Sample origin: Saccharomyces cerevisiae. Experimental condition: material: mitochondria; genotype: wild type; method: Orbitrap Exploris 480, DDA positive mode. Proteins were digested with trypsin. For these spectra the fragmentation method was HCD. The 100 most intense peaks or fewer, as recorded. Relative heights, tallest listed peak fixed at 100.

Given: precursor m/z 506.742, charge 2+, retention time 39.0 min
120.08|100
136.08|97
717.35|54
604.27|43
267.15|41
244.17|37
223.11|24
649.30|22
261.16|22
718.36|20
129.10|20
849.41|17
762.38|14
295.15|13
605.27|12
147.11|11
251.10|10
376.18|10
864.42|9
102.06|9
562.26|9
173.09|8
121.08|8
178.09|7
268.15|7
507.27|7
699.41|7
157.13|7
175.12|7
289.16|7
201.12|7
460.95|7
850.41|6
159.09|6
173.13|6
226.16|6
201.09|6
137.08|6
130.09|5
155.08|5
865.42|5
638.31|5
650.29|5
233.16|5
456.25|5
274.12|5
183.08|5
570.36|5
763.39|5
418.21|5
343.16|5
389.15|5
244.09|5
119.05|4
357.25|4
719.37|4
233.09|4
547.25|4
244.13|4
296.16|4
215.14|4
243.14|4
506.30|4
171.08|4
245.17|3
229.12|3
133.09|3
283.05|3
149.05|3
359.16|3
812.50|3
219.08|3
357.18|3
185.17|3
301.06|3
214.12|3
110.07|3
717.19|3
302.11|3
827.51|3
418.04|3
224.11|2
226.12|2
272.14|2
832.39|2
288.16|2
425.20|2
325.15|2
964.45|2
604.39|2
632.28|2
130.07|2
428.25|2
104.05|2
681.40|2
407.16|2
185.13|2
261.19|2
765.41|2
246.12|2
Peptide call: YSLSWDNK - secure
Mods: none
Calculated mass: 1011.4662 Da
Matched intensity: 34%
Backbone bonds with an ion: 7 of 7
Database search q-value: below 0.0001
Organism: Saccharomyces cerevisiae
Order not fixed by the main ion series: none
Labelled peaks:
- y(1)+, 147.11
- y(2)+, 261.16
- y(3)+, 376.18
- y(4)+, 562.26
- y(5)+, 649.30
- y(5)++, 325.15
- y(6)+, 762.38
- y(7)+, 849.41
- b(2)+, 251.10
- y(1)-H2O+, 129.10
- y(1)-NH3+, 130.09
- y(2)-NH3+, 244.13
- y(3)-NH3+, 359.16
- y(7)-NH3+, 832.39
- b(2)-H2O+, 233.09
- a(2)+, 223.11
- int. SLS, 288.16
- int. SWD, 389.15
- imm. Y, 136.08
- imm. W, 159.09
- imm. Y iso1, 137.08
- a(2)+ iso1, 224.11
- y(6)+ iso1, 763.39
- y(7)+ iso1, 850.41